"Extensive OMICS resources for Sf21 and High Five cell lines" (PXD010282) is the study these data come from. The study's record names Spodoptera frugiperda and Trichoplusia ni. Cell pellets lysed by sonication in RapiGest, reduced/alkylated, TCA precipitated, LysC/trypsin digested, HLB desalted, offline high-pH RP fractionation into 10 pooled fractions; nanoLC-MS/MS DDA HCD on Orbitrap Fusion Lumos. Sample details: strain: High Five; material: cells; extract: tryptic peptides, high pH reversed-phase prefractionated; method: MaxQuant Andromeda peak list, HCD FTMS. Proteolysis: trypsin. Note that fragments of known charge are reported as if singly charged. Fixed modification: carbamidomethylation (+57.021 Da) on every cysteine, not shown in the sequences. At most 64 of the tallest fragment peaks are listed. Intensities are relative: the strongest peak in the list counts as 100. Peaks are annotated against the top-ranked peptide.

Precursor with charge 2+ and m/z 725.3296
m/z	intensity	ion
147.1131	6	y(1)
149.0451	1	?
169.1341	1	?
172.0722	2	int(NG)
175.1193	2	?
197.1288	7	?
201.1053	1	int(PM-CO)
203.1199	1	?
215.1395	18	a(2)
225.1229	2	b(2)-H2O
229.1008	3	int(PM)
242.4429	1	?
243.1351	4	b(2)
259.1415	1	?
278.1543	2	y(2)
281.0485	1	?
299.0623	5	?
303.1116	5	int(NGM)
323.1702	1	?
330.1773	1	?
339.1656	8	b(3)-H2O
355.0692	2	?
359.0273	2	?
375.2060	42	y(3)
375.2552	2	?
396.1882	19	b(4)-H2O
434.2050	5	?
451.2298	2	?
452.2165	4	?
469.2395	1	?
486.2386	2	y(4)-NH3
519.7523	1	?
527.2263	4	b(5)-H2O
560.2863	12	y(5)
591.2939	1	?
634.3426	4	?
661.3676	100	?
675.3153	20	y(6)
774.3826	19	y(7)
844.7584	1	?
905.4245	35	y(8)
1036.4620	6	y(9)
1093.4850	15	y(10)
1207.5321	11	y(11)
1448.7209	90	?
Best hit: ELNGMMVDGQPMK
Estimated confidence: very high, 99%
Molecular formula: C59H100N16O20S3
Calculated mass: 1448.6462 Da
Observed mass: 1448.645 Da
Order not fixed by the main ion series: E1-L2, G9-Q10